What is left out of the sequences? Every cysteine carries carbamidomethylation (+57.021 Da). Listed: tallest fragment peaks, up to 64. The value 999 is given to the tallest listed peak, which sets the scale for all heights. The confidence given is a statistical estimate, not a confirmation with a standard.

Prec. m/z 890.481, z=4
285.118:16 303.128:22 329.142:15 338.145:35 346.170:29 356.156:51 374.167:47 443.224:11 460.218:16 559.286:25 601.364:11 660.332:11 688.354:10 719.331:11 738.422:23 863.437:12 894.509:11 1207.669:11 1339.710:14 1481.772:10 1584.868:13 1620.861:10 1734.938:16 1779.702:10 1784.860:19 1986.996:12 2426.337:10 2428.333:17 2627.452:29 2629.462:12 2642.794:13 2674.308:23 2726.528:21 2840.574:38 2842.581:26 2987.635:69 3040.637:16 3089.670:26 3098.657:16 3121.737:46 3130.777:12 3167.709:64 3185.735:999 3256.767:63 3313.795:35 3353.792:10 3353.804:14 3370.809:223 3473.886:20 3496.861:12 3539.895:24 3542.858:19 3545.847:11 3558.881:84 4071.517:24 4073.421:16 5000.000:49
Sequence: STGGAPTFNVTVTM[Oxidation]TAKTLVLLMGKEGVHGGLINK (85%)
Formula: C156H264N42O48S2; Protein match: Profilin-1 (Pfn1, P62962); Residues: 92-126; Organism: Mus musculus
Explained peaks:
601.364 → y6
738.422 → y7
894.509 → y9
1339.710 → y13
2627.452 → y25
2726.528 → y26
2840.574 → y27
2987.635 → y28
3185.735 → y30
3256.767 → y31
3313.795 → y32
3370.809 → y33
303.128 → b4
374.167 → b5
719.331 → b8
3121.737 → y30-CH4SO
1584.868 → y30-NH3 2+
3353.792 → y33-NH3
285.118 → b4-H2O
356.156 → b5-H2O
346.170 → a5
3558.881 → p
460.218 → int PTFN
559.286 → int PTFNV
660.332 → int PTFNVT

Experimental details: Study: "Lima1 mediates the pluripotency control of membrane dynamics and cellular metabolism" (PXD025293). The sample comes from Mus musculus. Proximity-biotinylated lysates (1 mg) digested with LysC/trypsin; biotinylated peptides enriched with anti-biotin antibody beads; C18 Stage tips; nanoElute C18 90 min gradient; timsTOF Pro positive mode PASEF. Proteins were cut into peptides with trypsin. Instrument used: timsTOF Pro. Fragment peaks have been charge-reduced to 1+ wherever their charge could be determined.